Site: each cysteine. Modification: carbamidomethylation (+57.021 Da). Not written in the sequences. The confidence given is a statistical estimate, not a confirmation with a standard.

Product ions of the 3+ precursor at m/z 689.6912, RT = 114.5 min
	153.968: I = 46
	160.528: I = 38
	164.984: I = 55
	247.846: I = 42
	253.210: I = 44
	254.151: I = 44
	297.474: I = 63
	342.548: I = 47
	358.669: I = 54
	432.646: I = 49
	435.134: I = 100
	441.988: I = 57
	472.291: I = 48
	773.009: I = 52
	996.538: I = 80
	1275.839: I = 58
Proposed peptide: [-17.0265]-QYCVILDPVGPDGKPQLGK
How sure: 60%
Measured neutral mass: 2066.052 Da
Fragment assignments: internal PVG = 254.151, b3 = 435.134, y10 = 996.538

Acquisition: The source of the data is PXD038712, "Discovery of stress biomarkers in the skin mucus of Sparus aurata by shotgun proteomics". Derived from Sparus aurata. The sample: material: skin mucus; treatment: hypoxia. Proteins were proteolysed with trypsin. For these measurements the instrument was Q Exactive.